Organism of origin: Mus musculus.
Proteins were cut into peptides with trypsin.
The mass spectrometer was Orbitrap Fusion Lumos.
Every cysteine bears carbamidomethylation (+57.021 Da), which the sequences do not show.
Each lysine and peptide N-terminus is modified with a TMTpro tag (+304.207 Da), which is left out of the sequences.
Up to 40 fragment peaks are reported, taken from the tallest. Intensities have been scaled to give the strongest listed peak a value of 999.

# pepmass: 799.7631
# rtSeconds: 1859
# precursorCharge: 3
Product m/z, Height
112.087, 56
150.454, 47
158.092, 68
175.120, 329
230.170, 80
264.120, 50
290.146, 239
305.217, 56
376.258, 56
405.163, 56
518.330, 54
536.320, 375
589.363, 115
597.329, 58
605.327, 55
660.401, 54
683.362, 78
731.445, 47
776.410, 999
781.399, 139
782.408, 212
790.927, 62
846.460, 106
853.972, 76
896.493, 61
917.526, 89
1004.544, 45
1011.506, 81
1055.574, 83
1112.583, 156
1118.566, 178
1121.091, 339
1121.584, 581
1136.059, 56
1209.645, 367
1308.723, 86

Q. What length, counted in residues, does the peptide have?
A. 22 residues long.

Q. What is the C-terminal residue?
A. Arginine, symbol R.

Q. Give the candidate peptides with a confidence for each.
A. AAAAAADGERPGPGPLLVGCSR
Confidence: almost certain, 99%

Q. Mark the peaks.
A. 112.087 [imm. R-NH3] | 158.092 [y1-NH3] | 175.120 [y1] | 305.217 [tag ion] | 376.258 [b1] | 405.163 [y3-NH3] | 518.330 [b3] | 589.363 [b4] | 605.327 [y12++] | 660.401 [b5] | 731.445 [b6] | 776.410 [y15++] | 846.460 [b7] | 853.972 [b16++] | 1011.506 [y21++] | 1055.574 [y10] | 1112.583 [y11] | 1209.645 [y12]